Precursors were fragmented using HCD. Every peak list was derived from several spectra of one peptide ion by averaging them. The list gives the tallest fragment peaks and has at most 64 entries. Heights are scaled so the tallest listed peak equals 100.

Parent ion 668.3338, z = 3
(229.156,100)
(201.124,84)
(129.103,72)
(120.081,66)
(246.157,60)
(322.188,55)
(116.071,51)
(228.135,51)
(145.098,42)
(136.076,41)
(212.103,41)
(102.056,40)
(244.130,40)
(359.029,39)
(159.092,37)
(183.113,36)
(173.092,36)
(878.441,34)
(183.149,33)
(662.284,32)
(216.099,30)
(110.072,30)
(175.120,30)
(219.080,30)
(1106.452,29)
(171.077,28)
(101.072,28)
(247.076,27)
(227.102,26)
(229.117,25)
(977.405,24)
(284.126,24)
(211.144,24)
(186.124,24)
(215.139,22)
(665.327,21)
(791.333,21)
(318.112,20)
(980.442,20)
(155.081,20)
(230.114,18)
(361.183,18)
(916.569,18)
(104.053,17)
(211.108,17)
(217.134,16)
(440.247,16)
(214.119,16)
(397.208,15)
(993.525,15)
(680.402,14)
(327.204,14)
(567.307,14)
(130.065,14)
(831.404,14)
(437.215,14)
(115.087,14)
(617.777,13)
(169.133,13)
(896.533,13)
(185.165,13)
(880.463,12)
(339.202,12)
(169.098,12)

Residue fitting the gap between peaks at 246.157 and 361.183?
The peaks are 115.026 apart, matching aspartate (D) with residue mass 115.027.

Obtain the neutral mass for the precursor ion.
Evaluating 3 × (m/z − 1.00728) gives 2001.980 Da.

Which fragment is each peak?
- 101.072: imm(Q)
- 102.056: a1
- 159.092: imm(W)
- 175.120: y1
- 201.124: a2
- 211.108: b2-H2O
- 229.117: b2
- 246.157: y2
- 361.183: y3
- 617.777: y9++
- 662.284: y5
- 791.333: y6
- 831.404: y13++
- 977.405: y7
- 1106.452: y8

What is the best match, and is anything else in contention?
- EVLSQLVKEWEWDDAR, probability 99%

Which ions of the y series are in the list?
y1, y2, y3, y5, y6, y7, y8, y9 and y13.

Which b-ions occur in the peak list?
b2.

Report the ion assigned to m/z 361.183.
That's y3 at m/z 361.183, in other words the last 3 residues (DAR), charge 1+.